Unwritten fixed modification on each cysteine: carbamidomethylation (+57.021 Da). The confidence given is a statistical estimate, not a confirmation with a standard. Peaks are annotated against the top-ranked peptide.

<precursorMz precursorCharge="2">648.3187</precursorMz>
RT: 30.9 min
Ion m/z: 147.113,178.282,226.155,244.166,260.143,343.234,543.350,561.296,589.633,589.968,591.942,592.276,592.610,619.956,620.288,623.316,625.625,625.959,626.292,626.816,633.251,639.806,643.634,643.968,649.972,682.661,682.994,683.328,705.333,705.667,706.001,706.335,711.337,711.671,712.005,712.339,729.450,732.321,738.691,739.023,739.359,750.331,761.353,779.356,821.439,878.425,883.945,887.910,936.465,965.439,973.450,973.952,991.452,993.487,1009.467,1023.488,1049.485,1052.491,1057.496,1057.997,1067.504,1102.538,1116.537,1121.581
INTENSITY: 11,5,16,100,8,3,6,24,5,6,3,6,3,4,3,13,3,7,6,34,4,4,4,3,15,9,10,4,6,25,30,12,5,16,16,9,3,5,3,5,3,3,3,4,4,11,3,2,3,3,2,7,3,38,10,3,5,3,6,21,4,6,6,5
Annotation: 244.166 y2, 993.487 y9, 561.296 y10++, 226.155 y2-H2O, 147.113 y1, 543.350 y5, 1121.581 y10, 821.439 y7, 639.806 prec-NH3++, 936.465 y8, 343.234 y3
ID: (carb)-MKGDYDVTVPK (confidence 0.90)
Precursor mass error: +0.1 ppm; Matched intensity: 35%; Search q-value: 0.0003; Source protein: Neuroblast differentiation-associated protein AHNAK (AHNAK, Q09666); Residues: 1465-1475; Organism: Homo sapiens; Residues whose order the peaks leave open: Y5-D6, V7-T8

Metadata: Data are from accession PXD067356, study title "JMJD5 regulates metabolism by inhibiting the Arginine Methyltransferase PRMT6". The study's record names Homo sapiens and Mus musculus. Sample conditions: genotype: JMJD5 catalytically dead mutant. Digested with trypsin. Fragmentation: HCD; instrument: Orbitrap Fusion Lumos.